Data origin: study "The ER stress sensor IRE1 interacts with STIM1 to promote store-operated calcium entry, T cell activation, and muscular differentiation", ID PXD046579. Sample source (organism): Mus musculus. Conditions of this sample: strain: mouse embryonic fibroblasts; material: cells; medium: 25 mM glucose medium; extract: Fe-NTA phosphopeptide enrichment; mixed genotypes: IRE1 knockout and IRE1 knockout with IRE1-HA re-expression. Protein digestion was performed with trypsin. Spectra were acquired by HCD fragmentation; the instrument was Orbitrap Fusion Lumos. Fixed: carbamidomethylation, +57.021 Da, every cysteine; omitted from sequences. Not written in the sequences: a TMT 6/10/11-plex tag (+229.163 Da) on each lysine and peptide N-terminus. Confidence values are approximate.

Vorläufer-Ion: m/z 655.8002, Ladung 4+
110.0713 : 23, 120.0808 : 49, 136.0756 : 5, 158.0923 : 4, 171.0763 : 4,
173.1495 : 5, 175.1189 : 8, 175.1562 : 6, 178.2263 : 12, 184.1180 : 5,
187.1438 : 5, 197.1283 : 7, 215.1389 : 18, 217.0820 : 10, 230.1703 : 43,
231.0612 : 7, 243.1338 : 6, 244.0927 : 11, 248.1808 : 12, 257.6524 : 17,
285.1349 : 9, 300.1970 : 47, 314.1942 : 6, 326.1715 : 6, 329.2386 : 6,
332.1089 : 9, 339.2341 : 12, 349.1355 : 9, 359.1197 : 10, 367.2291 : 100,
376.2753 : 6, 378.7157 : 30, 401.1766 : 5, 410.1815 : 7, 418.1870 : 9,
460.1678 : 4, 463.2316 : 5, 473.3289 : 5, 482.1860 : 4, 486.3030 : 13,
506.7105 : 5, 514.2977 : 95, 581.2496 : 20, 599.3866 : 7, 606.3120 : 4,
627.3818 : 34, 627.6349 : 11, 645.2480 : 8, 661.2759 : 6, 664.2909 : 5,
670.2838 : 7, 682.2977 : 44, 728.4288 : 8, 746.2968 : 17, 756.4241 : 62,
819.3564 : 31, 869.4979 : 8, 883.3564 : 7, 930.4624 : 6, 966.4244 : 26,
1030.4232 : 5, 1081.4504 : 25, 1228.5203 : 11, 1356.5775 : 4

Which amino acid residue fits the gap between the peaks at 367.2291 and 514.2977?
Spacing 147.0686 -> phenylalanine (F), residue mass 147.0684.

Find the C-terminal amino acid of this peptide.
R, arginine.

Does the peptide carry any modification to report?
Yes, record oxidation on M17.

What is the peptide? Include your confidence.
{"HFIEITDDQFDFHTYCM(ox)R": 0.90, "HFLEITDDQFDFHTYCM(ox)R": 0.05}

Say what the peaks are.
m/z 175.1189: y(1)
m/z 482.1860: y(3)
m/z 645.2480: y(4)
m/z 746.2968: y(5)
m/z 883.3564: y(6)
m/z 1030.4232: y(7)
m/z 367.2291: b(1)
m/z 184.1180: b(1)++
m/z 514.2977: b(2)
m/z 257.6524: b(2)++
m/z 627.3818: b(3)
m/z 314.1942: b(3)++
m/z 756.4241: b(4)
m/z 378.7157: b(4)++
m/z 158.0923: y(1)-NH3
m/z 418.1870: y(3)-CH4SO
m/z 581.2496: y(4)-CH4SO
m/z 682.2977: y(5)-CH4SO
m/z 819.3564: y(6)-CH4SO
m/z 966.4244: y(7)-CH4SO
m/z 506.7105: y(7)-H2O++
m/z 1081.4504: y(8)-CH4SO
m/z 1228.5203: y(9)-CH4SO
m/z 1356.5775: y(10)-CH4SO
m/z 339.2341: a(1)
m/z 486.3030: a(2)
m/z 599.3866: a(3)
m/z 728.4288: a(4)
m/z 187.1438: int IT-CO
m/z 197.1283: int IT-H2O
m/z 215.1389: int IT
m/z 217.0820: int TD
m/z 231.0612: int DD
m/z 243.1338: int IE
m/z 244.0927: int DQ
m/z 285.1349: int FH
m/z 332.1089: int TDD
m/z 359.1197: int DDQ
m/z 460.1678: int TDDQ
m/z 110.0713: imm(H)
m/z 120.0808: imm(F)
m/z 136.0756: imm(Y)
m/z 230.1703: intact tag

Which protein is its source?
N-alpha-acetyltransferase 15, NatA auxiliary subunit (Naa15, Q80UM3), residues 514 to 531 (shared; other genes: 1).

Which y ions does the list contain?
y1, y3, y4, y5, y6 and y7.

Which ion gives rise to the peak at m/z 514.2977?
m/z 514.2977: b(2), the first 2 residues (HF), charge 1+.